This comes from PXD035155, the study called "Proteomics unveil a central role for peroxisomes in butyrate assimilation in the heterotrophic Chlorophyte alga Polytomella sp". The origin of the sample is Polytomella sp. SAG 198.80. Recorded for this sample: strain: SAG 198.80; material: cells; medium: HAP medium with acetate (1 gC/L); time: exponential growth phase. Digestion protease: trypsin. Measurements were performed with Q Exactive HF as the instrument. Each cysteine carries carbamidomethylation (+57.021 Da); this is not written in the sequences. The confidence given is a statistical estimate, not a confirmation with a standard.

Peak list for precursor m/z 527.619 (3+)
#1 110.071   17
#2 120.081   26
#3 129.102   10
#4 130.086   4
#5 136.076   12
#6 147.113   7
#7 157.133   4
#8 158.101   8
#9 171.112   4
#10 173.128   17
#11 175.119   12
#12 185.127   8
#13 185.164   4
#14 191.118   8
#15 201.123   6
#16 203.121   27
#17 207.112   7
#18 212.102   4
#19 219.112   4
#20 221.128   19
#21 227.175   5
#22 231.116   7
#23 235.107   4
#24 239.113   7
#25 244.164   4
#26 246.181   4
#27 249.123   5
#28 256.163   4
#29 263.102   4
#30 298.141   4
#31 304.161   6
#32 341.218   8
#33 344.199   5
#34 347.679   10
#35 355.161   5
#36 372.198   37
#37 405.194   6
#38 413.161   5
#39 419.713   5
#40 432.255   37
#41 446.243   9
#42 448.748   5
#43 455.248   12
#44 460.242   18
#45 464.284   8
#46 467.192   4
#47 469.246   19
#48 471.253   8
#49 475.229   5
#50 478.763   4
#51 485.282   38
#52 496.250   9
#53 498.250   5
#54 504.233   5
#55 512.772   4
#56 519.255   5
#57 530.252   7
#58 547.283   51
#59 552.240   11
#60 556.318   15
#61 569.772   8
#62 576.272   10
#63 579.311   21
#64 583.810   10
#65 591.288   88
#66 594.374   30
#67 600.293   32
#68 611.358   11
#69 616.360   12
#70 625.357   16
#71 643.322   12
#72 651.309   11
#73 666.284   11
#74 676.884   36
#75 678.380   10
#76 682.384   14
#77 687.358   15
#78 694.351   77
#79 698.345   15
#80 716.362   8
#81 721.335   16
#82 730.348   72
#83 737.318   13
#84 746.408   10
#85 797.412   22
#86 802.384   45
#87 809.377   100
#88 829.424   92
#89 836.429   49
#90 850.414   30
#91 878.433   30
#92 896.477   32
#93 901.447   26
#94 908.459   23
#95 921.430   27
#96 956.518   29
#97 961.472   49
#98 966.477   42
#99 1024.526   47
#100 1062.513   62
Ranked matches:
1. MVLAAAGAVDHDALVK (0.90)
Molecular formula: C69H117N19O21S
Matched intensity: 12%
Bond coverage: 10 of 15
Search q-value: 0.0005
Order not fixed by the main ion series: M1-V2, G7-A8, H11-D12, A13-L14
Fragment matches: [(110.071, "imm(H)"), (129.102, "y1-H2O"), (130.086, "y1-NH3"), (147.113, "y1"), (203.121, "a2"), (231.116, "b2"), (246.181, "y2"), (344.199, "b3"), (448.748, "y8^2+"), (512.772, "y10^2+"), (576.272, "b12^2+"), (583.810, "y12^2+"), (682.384, "y6"), (797.412, "y7"), (896.477, "y8"), (1024.526, "y10")]